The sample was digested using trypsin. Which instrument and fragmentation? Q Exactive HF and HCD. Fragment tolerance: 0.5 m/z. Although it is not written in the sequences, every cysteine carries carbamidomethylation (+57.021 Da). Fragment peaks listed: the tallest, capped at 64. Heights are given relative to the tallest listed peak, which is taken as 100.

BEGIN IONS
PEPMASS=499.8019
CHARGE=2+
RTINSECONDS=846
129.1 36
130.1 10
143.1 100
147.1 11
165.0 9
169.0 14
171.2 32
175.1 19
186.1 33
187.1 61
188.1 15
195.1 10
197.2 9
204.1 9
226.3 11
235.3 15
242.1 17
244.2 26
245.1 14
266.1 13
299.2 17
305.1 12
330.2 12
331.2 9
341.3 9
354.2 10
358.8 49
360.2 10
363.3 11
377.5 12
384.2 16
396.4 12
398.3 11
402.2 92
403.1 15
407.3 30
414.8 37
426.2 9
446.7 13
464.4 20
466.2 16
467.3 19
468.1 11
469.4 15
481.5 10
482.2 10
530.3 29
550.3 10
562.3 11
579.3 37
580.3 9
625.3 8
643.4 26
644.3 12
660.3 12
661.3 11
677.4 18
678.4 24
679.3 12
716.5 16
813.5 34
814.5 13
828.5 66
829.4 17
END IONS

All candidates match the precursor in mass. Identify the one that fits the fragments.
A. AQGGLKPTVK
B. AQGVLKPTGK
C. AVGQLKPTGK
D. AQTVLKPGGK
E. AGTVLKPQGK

Candidate C, AVGQLKPTGK.

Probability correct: 0.99
Fragment annotation: 147.1 -> y1; 204.1 -> y2; 305.1 -> y3; 402.2 -> y4; 530.3 -> y5; 643.4 -> y6; 828.5 -> y8; 414.8 -> y8++; 464.4 -> y9++; 171.2 -> b2; 129.1 -> y1-H2O; 186.1 -> y2-H2O; 187.1 -> y2-NH3; 384.2 -> y4-H2O; 579.3 -> b6-H2O; 677.4 -> b7-NH3; 143.1 -> a2; 403.1 -> y4 iso1; 644.3 -> y6 iso1; 829.4 -> y8 iso1